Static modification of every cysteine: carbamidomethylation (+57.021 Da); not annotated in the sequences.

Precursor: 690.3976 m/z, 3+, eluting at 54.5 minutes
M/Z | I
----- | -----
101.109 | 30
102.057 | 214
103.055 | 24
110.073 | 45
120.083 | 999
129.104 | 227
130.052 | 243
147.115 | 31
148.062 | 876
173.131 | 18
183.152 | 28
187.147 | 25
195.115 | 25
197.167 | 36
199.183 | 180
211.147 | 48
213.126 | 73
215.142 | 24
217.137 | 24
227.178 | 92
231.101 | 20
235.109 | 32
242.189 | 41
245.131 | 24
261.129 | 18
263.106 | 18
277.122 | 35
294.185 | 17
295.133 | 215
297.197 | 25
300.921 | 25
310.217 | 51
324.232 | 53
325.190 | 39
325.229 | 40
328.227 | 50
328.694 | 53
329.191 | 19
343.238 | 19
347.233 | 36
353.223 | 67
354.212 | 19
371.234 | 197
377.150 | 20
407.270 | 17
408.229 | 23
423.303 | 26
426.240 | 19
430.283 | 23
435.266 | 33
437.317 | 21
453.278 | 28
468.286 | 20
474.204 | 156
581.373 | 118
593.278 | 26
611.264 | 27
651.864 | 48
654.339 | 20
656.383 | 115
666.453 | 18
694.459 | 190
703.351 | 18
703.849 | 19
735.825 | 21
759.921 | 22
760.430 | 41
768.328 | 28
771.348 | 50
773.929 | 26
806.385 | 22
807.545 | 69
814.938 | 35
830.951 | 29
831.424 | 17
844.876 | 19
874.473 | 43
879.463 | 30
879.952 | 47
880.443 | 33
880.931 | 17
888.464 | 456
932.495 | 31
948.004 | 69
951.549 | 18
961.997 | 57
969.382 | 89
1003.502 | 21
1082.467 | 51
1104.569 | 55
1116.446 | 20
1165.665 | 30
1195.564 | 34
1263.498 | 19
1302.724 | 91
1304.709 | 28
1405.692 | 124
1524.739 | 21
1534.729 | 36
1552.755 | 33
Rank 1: IITIPAGVTVTENGNEITVK (very likely, 90%)
Modified residues: none
Molecular formula: C91H157N23O31
Monoisotopic mass: 2068.1416 Da
Error: +14.2 ppm
Intensity explained: 15%
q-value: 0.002
Organism: Carnobacterium maltaromaticum
Precursor neutral mass: 2068.171 Da
Order not shown by the fragments: P5-V10, T11-E12, G14-I17, T18-V19
Ion assignments: y1 at 147.115, y3 at 347.233, y7 at 760.430, y8 at 874.473, y10 at 1104.569, y16(2+) at 814.938, b2 at 227.178, b3 at 328.227, y1-H2O at 129.104, b3-H2O at 310.217, b4-H2O at 423.303, a2 at 199.183, Imm-K at 101.109, Imm-E at 102.057
Probable co-eluting peptide: KIEPILINEDHPFGGDFE, charge 3, m/z 690.69; its peaks: y1 at 148.062, b2 at 242.189, y2 at 295.133, b3 at 371.234, b4 at 468.286, b5 at 581.373, b6 at 694.459, y7 at 768.328, b7 at 807.545, b10 at 1165.665, b11 at 1302.724

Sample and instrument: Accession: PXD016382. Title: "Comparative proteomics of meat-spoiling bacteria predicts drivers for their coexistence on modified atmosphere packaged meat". Recorded for this sample: material: bacterial cells; medium: meat simulation medium; time: exponential growth phase. Protein digestion was performed with trypsin. Peptides were fragmented with HCD and the spectra were recorded on Q Exactive HF-X.